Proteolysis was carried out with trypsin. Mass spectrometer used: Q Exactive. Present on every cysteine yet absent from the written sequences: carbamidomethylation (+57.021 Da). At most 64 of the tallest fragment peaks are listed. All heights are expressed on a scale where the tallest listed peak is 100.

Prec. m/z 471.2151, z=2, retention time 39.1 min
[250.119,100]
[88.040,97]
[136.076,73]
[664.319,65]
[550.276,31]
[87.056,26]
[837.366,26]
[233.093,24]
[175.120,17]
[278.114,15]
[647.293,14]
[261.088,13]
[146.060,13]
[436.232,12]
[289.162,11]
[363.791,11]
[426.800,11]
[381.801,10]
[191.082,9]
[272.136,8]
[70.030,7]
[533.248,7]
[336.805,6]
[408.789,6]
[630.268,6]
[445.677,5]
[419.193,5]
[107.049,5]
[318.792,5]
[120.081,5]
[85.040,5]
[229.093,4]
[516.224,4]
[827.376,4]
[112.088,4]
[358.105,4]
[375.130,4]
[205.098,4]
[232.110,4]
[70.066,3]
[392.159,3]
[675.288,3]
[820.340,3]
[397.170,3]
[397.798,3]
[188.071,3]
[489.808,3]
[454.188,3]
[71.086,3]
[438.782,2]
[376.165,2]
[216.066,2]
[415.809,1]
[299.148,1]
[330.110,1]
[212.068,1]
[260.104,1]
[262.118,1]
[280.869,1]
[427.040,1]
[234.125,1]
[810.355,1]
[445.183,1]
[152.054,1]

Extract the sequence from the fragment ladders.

Charge 2+ and m/z 471.2151 put the neutral mass of the precursor at 940.416 Da.

Stepping through the y ions from the C-terminus, beginning from water plus a proton (19.018):
y1 175.120: +156.102 = R
y2 289.162: +114.042 = N
y3 436.232: +147.070 = F
y4 550.276: +114.044 = N
y5 664.319: +114.043 = N
y6 827.376: +163.057 = Y
Remaining mass between the last y ion and MH+: 114.05 = N

b fragments, read from the N-terminus, starting with one proton (1.007):
b2 278.114: +277.107 = perhaps N + Y (order unknown)
b3 392.159: +114.045 = N

Peptide matched to the spectrum: NYNNFNR, computed mass 940.415 Da.

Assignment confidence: firm, 99%
Fragment assignments:
m/z 87.056: a1
m/z 112.088: imm R-NH3
m/z 120.081: imm F
m/z 136.076: imm Y
m/z 175.120: y1
m/z 229.093: int NN
m/z 234.125: int NF-CO
m/z 250.119: a2
m/z 260.104: b2-H2O
m/z 261.088: b2-NH3
m/z 262.118: int NF
m/z 272.136: y2-NH3
m/z 278.114: b2
m/z 289.162: y2
m/z 375.130: b3-NH3
m/z 376.165: int NNF
m/z 392.159: b3
m/z 436.232: y3
m/z 533.248: y4-NH3
m/z 550.276: y4
m/z 647.293: y5-NH3
m/z 664.319: y5
m/z 810.355: y6-NH3
m/z 827.376: y6